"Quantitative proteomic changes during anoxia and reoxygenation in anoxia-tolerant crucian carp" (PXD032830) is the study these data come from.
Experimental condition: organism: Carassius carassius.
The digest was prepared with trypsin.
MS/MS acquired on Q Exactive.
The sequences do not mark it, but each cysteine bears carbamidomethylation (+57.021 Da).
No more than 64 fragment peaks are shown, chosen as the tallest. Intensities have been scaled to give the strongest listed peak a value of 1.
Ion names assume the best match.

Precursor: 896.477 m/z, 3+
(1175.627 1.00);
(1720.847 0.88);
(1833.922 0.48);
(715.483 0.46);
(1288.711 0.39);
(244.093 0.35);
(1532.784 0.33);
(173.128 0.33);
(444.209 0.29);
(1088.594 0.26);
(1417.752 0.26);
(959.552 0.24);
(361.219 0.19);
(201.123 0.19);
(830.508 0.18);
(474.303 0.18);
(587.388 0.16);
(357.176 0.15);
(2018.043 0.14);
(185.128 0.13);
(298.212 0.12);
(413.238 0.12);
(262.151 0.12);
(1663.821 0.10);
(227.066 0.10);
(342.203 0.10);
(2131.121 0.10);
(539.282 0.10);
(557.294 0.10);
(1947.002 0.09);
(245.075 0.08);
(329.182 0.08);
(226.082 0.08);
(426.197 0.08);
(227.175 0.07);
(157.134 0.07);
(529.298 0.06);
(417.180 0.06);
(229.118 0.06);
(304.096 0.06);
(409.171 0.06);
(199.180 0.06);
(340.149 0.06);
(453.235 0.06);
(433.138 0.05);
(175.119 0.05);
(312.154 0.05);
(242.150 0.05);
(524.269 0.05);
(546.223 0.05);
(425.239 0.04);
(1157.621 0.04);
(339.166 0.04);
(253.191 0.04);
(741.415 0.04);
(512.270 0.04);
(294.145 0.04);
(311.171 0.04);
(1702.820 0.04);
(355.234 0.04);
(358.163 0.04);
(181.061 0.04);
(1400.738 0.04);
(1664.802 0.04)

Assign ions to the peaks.
157.134 internal IA-CO | 173.128 a2 | 175.119 y1 | 185.128 internal IA | 199.180 internal II-CO | 201.123 b2 | 227.066 internal DE-H2O | 227.175 internal II | 229.118 internal DI | 242.150 internal LQ | 244.093 internal QD | 245.075 internal DE | 262.151 y2 | 298.212 internal IIA | 304.096 internal GMD | 311.171 b3-H2O | 312.154 b3-NH3 | 329.182 b3 | 340.149 internal DEL-H2O | 342.203 internal DII | 355.234 internal AILG | 357.176 internal LQD | 358.163 internal DEL | 361.219 y3 | 413.238 internal DIIA | 417.180 internal LGMD | 426.197 b4-H2O | 433.138 internal GMDE | 444.209 b4 | 474.303 y4 | 529.298 a5 | 539.282 b5-H2O | 557.294 b5 | 587.388 y5 | 715.483 y6 | 741.415 b7 | 830.508 y7 | 959.552 y8 | 1088.594 y9 | 1157.621 y10-H2O | 1175.627 y10 | 1288.711 y11 | 1400.738 y12-NH3 | 1417.752 y12 | 1532.784 y13 | 1663.821 y14 | 1702.820 y15-H2O | 1720.847 y15 | 1833.922 y16 | 1947.002 y17 | 2018.043 y18 | 2131.121 y19

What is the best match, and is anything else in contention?
SLQDIIAILGMDELSEEDKLIVSR
Certainty: confident, 99%
Could also be: n/a